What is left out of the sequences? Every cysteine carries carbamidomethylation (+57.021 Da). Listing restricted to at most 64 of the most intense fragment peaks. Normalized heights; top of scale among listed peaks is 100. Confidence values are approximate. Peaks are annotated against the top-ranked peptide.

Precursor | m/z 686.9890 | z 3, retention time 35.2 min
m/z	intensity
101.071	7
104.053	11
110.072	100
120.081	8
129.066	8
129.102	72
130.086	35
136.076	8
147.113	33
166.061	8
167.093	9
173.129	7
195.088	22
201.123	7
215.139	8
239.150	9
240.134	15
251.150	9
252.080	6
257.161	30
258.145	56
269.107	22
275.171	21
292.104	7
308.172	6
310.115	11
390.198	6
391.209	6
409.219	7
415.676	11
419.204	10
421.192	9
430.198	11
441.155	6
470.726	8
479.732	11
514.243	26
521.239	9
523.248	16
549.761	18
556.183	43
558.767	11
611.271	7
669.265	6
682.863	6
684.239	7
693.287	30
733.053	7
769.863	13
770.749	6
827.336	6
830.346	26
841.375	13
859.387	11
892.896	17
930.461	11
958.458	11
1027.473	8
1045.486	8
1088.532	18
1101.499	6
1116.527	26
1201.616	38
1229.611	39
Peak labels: 147.113 -> y1 +K; 275.171 -> y2 +Q; 390.198 -> y3 +D; 521.239 -> y4 +M; 693.287 -> y6 +GD; 830.346 -> y7 +H; 415.676 -> y7++; 1101.499 -> y10 +SAL; 269.107 -> b2 +MH; 611.271 -> b5 +ARD; 859.387 -> b7 +FT; 430.198 -> b7++; 958.458 -> b8 +V; 479.732 -> b8++; 1045.486 -> b9 +S; 523.248 -> b9++; 1116.527 -> b10 +A; 558.767 -> b10++; 1229.611 -> b11 +L; 769.863 -> b14++ +HGD; 892.896 -> b16++ +MD; 129.102 -> y1-H2O; 130.086 -> y1-NH3; 257.161 -> y2-H2O; 258.145 -> y2-NH3; 841.375 -> b7-H2O; 421.192 -> b7-H2O++; 470.726 -> b8-H2O++; 1027.473 -> b9-H2O; 514.243 -> b9-H2O++; 549.761 -> b10-H2O++; 930.461 -> a8; 1088.532 -> a10; 1201.616 -> a11; 167.093 -> internal HG-CO; 173.129 -> internal TV-CO; 195.088 -> internal HG; 201.123 -> internal TV; 251.150 -> internal LH; 308.172 -> internal LHG; 310.115 -> internal HGD; 409.219 -> internal SALH; 419.204 -> internal RDF; 441.155 -> internal HGDM; 101.071 -> imm(Q); 104.053 -> imm(M); 110.072 -> imm(H); 120.081 -> imm(F)
First choice: MHARDFTVSALHGDMDQK (confidence 0.99)
Modifications: none
Error: +2.0 ppm
Intensity explained: 85%
Protein: Eukaryotic initiation factor 4A-II (Eif4a2, P10630)
Residues: 293-310
Neutral mass: 2057.945 Da

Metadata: The analysed material came from Mus musculus. The peptides come from proteins digested with trypsin. Precursor fragmentation: HCD.